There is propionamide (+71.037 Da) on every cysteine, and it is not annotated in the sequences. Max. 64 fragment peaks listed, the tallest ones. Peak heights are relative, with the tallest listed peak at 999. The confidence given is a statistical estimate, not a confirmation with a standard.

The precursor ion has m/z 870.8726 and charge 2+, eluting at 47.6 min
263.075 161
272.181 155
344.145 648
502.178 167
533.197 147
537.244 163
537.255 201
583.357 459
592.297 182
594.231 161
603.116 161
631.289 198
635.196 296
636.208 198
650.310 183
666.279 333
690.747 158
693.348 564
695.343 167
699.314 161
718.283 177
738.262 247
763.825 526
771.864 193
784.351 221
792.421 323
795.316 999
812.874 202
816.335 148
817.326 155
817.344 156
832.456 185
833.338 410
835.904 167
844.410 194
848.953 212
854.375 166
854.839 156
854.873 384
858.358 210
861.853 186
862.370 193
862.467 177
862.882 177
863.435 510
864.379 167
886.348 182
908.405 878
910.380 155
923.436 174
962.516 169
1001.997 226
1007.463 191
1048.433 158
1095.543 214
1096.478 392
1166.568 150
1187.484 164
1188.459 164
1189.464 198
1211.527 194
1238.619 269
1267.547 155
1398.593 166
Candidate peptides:
  DVEMGN(deam)SVIEENEM(ox)K (80%)
Fragment assignments:
344.145 b3
502.178 internal-EENE
537.244 y4
666.279 y5
699.314 y12++
763.825 y13++
795.316 y6
833.338 b8
844.410 y7-CH4SO
861.853 precursor-H2O++
862.370 precursor-NH3++
908.405 y7
1007.463 y8
1187.484 b11-NH3

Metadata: The specimen is from Homo sapiens. The sample: material: cerebral cortex; clinical group: chronic traumatic encephalopathy; extract: sarkosyl-insoluble fraction. The protein sample was treated with trypsin for digestion. Note that the instrument was timsTOF Pro.